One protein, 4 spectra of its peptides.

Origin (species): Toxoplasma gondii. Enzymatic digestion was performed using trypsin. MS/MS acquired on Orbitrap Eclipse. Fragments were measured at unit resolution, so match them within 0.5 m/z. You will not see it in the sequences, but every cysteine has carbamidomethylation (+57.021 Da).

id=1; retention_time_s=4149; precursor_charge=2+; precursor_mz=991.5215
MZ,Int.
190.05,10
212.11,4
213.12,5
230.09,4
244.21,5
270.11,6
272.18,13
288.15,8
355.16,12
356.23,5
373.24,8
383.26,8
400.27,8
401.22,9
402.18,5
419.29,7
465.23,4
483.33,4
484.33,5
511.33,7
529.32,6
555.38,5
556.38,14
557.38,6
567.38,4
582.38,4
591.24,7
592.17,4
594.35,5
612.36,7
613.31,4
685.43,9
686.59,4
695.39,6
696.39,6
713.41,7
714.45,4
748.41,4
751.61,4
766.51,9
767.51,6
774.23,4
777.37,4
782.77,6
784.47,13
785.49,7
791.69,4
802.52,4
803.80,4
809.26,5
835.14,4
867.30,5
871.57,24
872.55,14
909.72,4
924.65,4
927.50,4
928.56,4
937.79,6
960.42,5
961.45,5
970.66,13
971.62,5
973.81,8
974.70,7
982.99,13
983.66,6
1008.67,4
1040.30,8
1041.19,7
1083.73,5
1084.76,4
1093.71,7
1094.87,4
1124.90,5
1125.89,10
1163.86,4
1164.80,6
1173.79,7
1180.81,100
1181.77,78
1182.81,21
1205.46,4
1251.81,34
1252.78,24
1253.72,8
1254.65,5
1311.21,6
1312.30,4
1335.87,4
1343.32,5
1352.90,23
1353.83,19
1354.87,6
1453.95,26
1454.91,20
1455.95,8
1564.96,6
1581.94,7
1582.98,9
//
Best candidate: ETGLQTTAPLVSVEHFPR
Conf.: 99%
Explained peaks: b2-18 at 213.12, y2 at 272.18, b3 at 288.15, a4 at 373.24, b4-18 at 383.26, b4 at 401.22, y3 at 419.29, b5-18 at 511.33, b5 at 529.32, y4 at 556.38, y4 isotope at 557.38, b6-18 at 612.36, y5 at 685.43, y5 isotope at 686.59, b7-18 at 713.41, y6-18 at 766.51, b8-18 or y6 at 784.47, y14^2 at 791.69, b8 at 802.52, y7 at 871.57, y7 isotope at 872.55, y8 at 970.66, y8 isotope at 971.62, b11-18 at 1093.71, b11-18 isotope at 1094.87, y10 at 1180.81, y10 isotope at 1181.77, y11 at 1251.81, y11 isotope at 1252.78, y12-17 at 1335.87, y12 at 1352.90, y12 isotope at 1353.83, y13 at 1453.95, y13 isotope at 1454.91, y14-17 at 1564.96, y14 at 1581.94

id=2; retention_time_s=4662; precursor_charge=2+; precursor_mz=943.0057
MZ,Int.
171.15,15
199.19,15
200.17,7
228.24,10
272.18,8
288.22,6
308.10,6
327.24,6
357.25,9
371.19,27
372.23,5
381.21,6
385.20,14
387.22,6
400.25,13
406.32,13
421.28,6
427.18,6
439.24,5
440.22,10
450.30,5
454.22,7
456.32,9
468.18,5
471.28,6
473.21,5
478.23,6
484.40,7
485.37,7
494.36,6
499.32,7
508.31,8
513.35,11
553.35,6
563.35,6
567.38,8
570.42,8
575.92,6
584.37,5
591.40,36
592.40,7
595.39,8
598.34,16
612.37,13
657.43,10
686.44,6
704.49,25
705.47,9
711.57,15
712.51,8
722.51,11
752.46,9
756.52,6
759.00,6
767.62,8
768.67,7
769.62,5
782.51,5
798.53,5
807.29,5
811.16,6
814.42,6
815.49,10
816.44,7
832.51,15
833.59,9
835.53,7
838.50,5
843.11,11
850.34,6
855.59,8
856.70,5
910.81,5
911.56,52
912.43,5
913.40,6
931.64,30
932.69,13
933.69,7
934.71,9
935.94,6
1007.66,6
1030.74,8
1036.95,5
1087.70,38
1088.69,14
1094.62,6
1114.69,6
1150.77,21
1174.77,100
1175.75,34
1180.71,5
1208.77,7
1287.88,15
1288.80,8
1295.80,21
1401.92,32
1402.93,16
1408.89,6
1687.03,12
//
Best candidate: VVGDINISGVVQLGQSGDK
Conf.: 99%
Explained peaks: a2 at 171.15, b2 at 199.19, a3 at 228.24, b4 at 371.19, b4 isotope at 372.23, y4 at 406.32, a5 at 456.32, b5 at 484.40, a6 at 570.42, y6 at 591.40, y6 isotope at 592.40, b6 at 598.34, y7-18 at 686.44, y7 at 704.49, y7 isotope at 705.47, b7 at 711.57, b7 isotope at 712.51, b8 at 798.53, y8-17 or y16^2 at 815.49, y8 at 832.51, y8 isotope at 833.59, b9-17 at 838.50, b9 at 855.59, b9 isotope at 856.70, y9 at 931.64, y9 isotope at 932.69, y10 at 1030.74, y11 at 1087.70, y11 isotope at 1088.69, y12 at 1174.77, y12 isotope at 1175.75, y13 at 1287.88, y13 isotope at 1288.80, y14 at 1401.92, y14 isotope at 1402.93, y17 at 1687.03

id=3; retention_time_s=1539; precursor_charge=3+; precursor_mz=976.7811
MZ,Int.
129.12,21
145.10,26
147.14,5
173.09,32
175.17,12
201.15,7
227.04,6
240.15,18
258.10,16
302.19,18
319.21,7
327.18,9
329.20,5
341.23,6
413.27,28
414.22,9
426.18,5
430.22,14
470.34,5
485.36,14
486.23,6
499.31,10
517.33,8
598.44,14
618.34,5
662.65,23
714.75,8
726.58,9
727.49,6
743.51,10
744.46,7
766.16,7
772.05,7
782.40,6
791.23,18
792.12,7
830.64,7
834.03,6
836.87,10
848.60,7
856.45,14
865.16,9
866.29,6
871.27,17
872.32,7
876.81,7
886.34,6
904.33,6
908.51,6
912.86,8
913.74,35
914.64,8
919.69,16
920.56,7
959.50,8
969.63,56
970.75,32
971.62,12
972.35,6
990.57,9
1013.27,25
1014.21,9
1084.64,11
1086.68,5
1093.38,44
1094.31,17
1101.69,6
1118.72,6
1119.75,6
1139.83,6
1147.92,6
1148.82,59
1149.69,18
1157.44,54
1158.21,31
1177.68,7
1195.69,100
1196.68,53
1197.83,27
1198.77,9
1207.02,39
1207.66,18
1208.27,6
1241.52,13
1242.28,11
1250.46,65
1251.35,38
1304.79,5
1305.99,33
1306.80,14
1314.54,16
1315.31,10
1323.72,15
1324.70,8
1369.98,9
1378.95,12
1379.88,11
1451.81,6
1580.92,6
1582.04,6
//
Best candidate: TAEQSVQCSLEDEKKPEPETNDTHR
Conf.: 99%
Explained peaks: a2 at 145.10, b2 at 173.09, y1 at 175.17, b3 at 302.19, y3 at 413.27, y3 isotope at 414.22, b4 at 430.22, y8^2 at 485.36, b5-18 at 499.31, b5 at 517.33, y10^2 or b6-18 at 598.44, y11^2 at 662.65, y12^2 at 726.58, y6 at 743.51, y13^2 at 791.23, y14^2 at 848.60, b8-18 at 886.34, y23^3 at 919.69, y16^2 or y8 at 969.63, y17^2 at 1013.27, y18^2 or b19^2 at 1093.38, y19^2 at 1157.44, y10 at 1195.69, y10 isotope at 1196.68, y20^2 at 1207.02, y21^2 at 1250.46, y22^2 at 1314.54, y11 at 1323.72, y11 isotope at 1324.70, y23^2 at 1378.95, y12 at 1451.81, y13 at 1580.92, y13 isotope at 1582.04

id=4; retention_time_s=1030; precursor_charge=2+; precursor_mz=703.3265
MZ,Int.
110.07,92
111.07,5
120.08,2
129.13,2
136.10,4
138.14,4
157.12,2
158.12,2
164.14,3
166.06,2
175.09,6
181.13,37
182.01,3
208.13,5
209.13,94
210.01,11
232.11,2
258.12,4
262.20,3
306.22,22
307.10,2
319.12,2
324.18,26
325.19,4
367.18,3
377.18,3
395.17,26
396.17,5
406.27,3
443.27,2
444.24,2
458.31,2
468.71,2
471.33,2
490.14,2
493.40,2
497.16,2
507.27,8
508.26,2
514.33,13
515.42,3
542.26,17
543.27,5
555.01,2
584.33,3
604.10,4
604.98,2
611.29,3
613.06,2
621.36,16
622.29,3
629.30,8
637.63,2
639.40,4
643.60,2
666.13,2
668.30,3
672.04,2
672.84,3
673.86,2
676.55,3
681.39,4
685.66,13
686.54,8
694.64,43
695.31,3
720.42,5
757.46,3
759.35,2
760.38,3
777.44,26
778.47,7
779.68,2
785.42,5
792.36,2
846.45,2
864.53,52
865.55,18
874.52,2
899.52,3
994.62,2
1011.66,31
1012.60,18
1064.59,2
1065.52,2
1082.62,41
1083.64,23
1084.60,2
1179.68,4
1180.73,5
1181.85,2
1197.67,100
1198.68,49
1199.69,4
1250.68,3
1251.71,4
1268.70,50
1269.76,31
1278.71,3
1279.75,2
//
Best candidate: HADAFSGVNTSSGR
Conf.: 99%
Explained peaks: y1-17 at 158.12, y1 at 175.09, a2 at 181.13, b2 at 209.13, b3-18 at 306.22, y3 at 319.12, b3 at 324.18, a4 at 367.18, b4-18 at 377.18, b4 at 395.17, b4 isotope at 396.17, y4 at 406.27, y5 at 507.27, y5 isotope at 508.26, a5 at 514.33, b5 at 542.26, b5 isotope at 543.27, b6-18 at 611.29, y6 at 621.36, y6 isotope at 622.29, b6 at 629.30, b7-18 at 668.30, precursor-18^2 at 694.64, y7 at 720.42, a8 at 757.46, y8-18 at 759.35, y8-17 at 760.38, y8 at 777.44, y8 isotope at 778.47, b8 at 785.42, y9-18 at 846.45, y9 at 864.53, y9 isotope at 865.55, b9 at 899.52, y10 at 1011.66, y10 isotope at 1012.60, y11-18 at 1064.59, y11 at 1082.62, y11 isotope at 1083.64, y12-18 at 1179.68, y12 at 1197.67, y12 isotope at 1198.68, y13-18 at 1250.68, y13-17 at 1251.71, y13 at 1268.70, y13 isotope at 1269.76

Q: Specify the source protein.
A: Uncharacterized protein (TGME49_315510, A0A125YVR2).

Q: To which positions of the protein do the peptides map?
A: TAEQSVQCSLEDEKKPEPETNDTHR (125-149), VVGDINISGVVQLGQSGDK (153-171), HADAFSGVNTSSGR (290-303), ETGLQTTAPLVSVEHFPR (325-342).

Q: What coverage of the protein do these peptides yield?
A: 76 of 460 residues (17%).